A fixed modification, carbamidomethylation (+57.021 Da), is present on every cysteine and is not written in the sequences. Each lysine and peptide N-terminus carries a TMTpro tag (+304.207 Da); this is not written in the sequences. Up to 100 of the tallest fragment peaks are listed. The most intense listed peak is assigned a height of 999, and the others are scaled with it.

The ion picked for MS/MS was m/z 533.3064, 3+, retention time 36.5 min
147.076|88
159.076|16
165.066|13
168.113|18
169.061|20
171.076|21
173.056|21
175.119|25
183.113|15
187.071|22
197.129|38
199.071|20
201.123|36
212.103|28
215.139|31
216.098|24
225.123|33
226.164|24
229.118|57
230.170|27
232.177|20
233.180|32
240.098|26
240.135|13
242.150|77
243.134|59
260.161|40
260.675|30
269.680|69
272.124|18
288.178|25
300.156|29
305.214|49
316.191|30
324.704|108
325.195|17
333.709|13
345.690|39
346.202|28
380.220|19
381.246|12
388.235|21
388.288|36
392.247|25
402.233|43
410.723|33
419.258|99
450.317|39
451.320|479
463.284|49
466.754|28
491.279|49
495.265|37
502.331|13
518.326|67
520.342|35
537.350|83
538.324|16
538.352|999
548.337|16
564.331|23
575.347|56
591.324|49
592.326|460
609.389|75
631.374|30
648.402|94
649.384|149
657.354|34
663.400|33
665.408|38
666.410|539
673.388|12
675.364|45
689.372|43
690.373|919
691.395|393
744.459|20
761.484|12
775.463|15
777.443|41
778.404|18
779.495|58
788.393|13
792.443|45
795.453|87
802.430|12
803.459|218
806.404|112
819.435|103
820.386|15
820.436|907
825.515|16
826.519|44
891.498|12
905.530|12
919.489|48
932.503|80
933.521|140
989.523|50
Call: NVGDIEGASK
Assignment confidence: 99%
Modifications: only the fixed ones
Monoisotopic mass: 1596.8968 Da
Mass error: +0.3 ppm
Cleavages seen: 9 of 9
Source protein: Leucine-rich PPR motif-containing protein, mitochondrial (Lrpprc, Q6PB66)
Peptide ends: one end was not made by the enzyme
Residues whose order the peaks leave open: none
Assigned peaks:
int. AS	159.076
int. EG-H2O	169.061
int. GD	173.056
int. EG	187.071
int. DI-CO	201.123
int. IE-CO	215.139
int. GAS	216.098
int. IE-H2O	225.123
y1^2	226.164
int. DI	229.118
int. IE	243.134
y2-H2O^2	260.675
y2^2	269.680
int. VGD	272.124
int. IEG	300.156
intact tag	305.214
y4-H2O^2	324.704
y4-NH3^2	325.195
y4^2	333.709
b1	419.258
y1	451.320
b2	518.326
y2-H2O	520.342
y2	538.352
b3	575.347
y3	609.389
y4-H2O	648.402
y4-NH3	649.384
y4	666.410
b4	690.373
a5	775.463
y5-H2O	777.443
y5	795.453
b5	803.459
b6	932.503
b7	989.523

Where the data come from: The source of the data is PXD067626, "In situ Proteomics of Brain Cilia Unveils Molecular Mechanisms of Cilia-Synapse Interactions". Organism(s): Mus musculus. Sample details: extract: streptavidin-enriched biotinylated proteins; fraction: fraction 4. The proteins underwent trypsin digestion. Fragmentation by HCD.